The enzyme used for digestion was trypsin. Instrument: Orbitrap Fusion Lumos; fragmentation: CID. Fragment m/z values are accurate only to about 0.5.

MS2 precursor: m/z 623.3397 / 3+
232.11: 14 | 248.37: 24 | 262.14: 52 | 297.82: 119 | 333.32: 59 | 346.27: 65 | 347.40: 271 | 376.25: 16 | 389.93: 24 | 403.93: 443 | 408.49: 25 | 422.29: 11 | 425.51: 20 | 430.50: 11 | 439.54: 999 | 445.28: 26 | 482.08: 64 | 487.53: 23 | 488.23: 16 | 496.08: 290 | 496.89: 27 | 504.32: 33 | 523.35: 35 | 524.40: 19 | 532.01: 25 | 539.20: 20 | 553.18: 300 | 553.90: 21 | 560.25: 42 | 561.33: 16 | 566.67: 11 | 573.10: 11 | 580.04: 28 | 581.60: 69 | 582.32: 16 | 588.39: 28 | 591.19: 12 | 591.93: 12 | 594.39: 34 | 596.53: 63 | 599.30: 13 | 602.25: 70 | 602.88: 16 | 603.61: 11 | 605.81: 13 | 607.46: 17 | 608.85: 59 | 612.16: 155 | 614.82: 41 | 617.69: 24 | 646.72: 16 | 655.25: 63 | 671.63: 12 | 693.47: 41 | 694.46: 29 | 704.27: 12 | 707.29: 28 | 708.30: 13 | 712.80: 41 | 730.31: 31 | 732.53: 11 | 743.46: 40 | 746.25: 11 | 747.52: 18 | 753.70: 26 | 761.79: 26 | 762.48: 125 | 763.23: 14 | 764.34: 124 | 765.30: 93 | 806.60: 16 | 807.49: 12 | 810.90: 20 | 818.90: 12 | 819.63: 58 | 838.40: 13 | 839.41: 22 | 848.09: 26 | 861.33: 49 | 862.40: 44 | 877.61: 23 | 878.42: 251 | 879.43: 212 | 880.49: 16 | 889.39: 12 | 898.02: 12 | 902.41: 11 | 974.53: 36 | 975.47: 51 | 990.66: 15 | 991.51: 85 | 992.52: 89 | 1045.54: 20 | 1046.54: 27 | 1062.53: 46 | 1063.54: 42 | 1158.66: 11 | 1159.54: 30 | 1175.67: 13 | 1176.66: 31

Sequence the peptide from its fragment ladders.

Converting the precursor at m/z 623.3397 (3+) to neutral mass gives 1866.997 Da.

y ladder, starting at 19.018 for water plus a proton, read from the C-terminus:
y ion 346.27: +327.25 = a stretch that the mass alone does not identify
y ion 445.28: +99.01 = V
y ion 560.25: +114.97 = D
y ion 707.29: +147.04 = a gap consistent with F, or M(+15.99)
y ion 764.34: +57.05 = G
y ion 878.42: +114.08 = N
y ion 991.51: +113.09 = L/I
y ion 1062.53: +71.02 = A
Delta mass, final y ion to intact peptide (MH+): 805.47 = a stretch that the mass alone does not identify

b series read N-terminus first; origin at a proton (1.007):
b ion 523.35: +522.34 = maybe H + R, after taking off the terminal +229.16; order not shown
b ion 594.39: +71.04 = A
b ion 693.47: +99.08 = V
b ion 877.61: +184.14 = maybe A + L/I, or P + S; order not shown

Between the cleavages of b 693.47 and y 1062.53, by the precursor mass: 113.01 = L/I

Result: <gap 522.34>AVLALNG<gap 147.04>DV<gap 327.25>, incomplete where a mass is shown. Each L may be isoleucine.

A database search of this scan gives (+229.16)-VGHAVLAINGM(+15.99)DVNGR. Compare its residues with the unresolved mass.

The gap of 522.34 is (+229.16)-VGH, calculated 522.312.
The gap of 147.04 is M(+15.99), calculated 147.035.
The gap of 327.25 is NGR, calculated 327.166.
The whole peptide comes to 1866.994 Da, against 1866.997 measured.

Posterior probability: 99%
Fragment ions:
m/z 297.82: b4 2+
m/z 346.27: y3
m/z 347.40: b5 2+
m/z 403.93: b6 2+
m/z 439.54: b7 2+ or y8 2+
m/z 445.28: y4
m/z 496.08: b8 2+
m/z 523.35: b3
m/z 532.01: y10 2+
m/z 553.18: b9 2+
m/z 560.25: y5
m/z 561.33: y5 isotope
m/z 581.60: b10 2+
m/z 588.39: y11 2+
m/z 594.39: b4
m/z 693.47: b5
m/z 707.29: y6
m/z 708.30: y6 isotope
m/z 764.34: y7
m/z 877.61: b7
m/z 878.42: y8
m/z 991.51: y9
m/z 1062.53: y10